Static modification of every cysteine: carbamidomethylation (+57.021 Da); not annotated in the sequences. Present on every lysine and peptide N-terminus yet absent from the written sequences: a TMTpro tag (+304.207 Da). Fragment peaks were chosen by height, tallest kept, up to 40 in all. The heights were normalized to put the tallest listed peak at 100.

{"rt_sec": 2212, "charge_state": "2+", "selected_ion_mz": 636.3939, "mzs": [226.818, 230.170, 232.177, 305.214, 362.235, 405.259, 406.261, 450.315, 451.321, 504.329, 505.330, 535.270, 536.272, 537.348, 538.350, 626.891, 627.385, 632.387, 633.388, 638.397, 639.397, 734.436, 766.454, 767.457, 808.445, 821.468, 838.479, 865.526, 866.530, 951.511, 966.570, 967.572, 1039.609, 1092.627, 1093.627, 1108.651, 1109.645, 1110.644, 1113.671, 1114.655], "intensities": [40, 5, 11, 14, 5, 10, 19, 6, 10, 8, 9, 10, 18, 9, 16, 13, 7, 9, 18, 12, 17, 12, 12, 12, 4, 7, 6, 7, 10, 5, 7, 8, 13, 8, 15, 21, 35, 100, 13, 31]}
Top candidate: TVASASK (fairly confident, 95%)
Calculated mass: 1270.7742 Da; Intensity explained: 20%; Backbone bonds with an ion: 4 of 6; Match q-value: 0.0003; Protein match: DUF4423 domain-containing protein (AZI86_12555, A0A150WJA1); Position in protein: 77-83; Neutral mass: 1270.773 Da; Order not shown by the fragments: A3-A5
Marked peaks:
| m/z | ion |
|---|---|
| 406.261 | b1 |
| 538.350 | y2 |
| 305.214 | whole tag |
| 767.457 | y5 |
| 734.436 | b5 |
| 451.321 | y1 |
| 866.530 | y6 |
| 505.330 | b2 |
| 627.385 | prec-H2O++ |
| 821.468 | b6 |

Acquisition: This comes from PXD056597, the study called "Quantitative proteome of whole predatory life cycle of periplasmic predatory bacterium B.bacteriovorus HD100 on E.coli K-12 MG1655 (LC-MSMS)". Derived from Bdellovibrio bacteriovorus HD100. Sample conditions: strain: HD100 and K-12 MG1655; material: cell pellet; genotype: wild type; medium: Ca/HEPES buffer. The proteins had been digested by trypsin. For these measurements the instrument was Orbitrap Fusion Lumos.